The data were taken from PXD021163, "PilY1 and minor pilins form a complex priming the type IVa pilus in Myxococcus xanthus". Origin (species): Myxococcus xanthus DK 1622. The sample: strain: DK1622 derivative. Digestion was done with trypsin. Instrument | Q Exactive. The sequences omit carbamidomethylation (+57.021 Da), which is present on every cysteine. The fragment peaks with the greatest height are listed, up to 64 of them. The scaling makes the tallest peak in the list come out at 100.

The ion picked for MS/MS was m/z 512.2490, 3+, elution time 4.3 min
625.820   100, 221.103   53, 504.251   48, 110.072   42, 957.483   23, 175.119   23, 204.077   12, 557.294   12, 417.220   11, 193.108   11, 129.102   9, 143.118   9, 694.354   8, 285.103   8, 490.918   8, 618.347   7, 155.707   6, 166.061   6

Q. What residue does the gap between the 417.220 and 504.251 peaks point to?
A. The spacing comes out at 87.031. That corresponds to serine (S), residue mass 87.032.

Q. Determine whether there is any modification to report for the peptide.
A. Yes, specifically oxidation on M1.

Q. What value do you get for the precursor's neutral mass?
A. The neutral mass is 1533.725 Da, from (m/z − 1.00728) × 3.

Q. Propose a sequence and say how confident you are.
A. {"M[+15.9949]HHRPNELSGGQR": "confident"}

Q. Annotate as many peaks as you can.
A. 175.119: y(1) | 417.220: y(4) | 504.251: y(5) | 957.483: y(9) | 557.294: y(10) 2+ | 625.820: y(11) 2+ | 694.354: y(12) 2+ | 285.103: b(2) | 221.103: b(2)-CH4SO | 490.918: parent-CH4SO 3+ | 110.072: imm H

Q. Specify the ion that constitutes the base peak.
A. Peak m/z 625.820 -> y(11) 2+: the last 11 residues (HRPNELSGGQR), charge 2+.

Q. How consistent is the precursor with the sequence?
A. We calculate m/z 512.2479, so the error is +2.1 ppm.

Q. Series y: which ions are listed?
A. y1, y4, y5, y9, y10, y11 and y12.